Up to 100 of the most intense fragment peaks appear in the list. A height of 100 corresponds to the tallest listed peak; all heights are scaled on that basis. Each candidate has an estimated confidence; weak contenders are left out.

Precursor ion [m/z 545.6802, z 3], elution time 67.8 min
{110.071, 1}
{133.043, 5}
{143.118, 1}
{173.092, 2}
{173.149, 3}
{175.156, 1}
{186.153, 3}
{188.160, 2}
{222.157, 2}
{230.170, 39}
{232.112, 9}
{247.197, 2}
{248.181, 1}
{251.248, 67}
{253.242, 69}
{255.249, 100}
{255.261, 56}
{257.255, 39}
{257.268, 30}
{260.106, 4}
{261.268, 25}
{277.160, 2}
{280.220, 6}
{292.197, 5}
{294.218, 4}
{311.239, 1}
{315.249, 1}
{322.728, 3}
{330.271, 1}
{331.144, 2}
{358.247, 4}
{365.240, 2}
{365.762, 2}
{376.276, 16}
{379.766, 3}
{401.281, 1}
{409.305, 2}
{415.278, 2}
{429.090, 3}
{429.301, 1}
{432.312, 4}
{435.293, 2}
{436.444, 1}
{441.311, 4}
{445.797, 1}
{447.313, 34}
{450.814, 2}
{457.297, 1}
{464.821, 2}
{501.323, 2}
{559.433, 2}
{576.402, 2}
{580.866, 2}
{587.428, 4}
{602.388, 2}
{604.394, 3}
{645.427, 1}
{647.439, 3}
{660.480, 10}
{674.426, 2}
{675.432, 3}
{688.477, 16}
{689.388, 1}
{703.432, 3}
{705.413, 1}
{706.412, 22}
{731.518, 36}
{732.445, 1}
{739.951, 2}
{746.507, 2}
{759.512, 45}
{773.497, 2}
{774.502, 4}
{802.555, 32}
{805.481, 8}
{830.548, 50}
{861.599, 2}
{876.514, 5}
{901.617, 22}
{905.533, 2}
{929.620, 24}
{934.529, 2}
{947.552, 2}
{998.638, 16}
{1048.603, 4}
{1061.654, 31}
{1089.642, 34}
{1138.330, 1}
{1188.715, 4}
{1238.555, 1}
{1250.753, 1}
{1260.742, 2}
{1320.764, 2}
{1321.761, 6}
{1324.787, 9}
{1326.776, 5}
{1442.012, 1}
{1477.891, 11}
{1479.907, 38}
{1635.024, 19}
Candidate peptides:
1. [+229.1629]-K[+229.1629]TAAVC[+57.0215]VAK[+229.1629] | almost certain
Formula: C64[13C]12H134N15[15N]3O18S
Monoisotopic mass: 1634.0158 Da
Error: +1.8 ppm
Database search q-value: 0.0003
Observed mass: 1634.019 Da
Order not shown by the fragments: none
What each peak is: 133.043 = imm. C(cam); 230.170 = cleaved tag; 294.218 = b1++; 331.144 = internal AVC[+57.0215]; 376.276 = y1; 429.301 = y2-H2O; 447.313 = y2; 559.433 = a1; 587.428 = b1; 660.480 = a2; 688.477 = b2; 689.388 = y4-NH3; 706.412 = y4; 731.518 = a3; 759.512 = b3; 802.555 = a4; 805.481 = y5; 830.548 = b4; 876.514 = y6; 929.620 = b5; 947.552 = y7; 1048.603 = y8; 1061.654 = a6; 1089.642 = b6; 1188.715 = b7; 1635.024 = precursor

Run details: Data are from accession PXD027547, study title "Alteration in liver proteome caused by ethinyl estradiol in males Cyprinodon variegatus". Species sampled: Cyprinodon variegatus. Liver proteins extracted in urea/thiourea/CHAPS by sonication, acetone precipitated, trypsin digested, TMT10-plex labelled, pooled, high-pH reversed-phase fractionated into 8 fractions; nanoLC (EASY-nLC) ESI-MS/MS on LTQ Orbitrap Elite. The sample: run type: fraction series; material: liver; sex: male; TMT mix: 5 ethinyl estradiol 100 ng/L pools and 5 solvent control (DMSO) pools; time: 7 days exposure. Digestion was done with trypsin. Acquisition was done on LTQ Orbitrap Elite.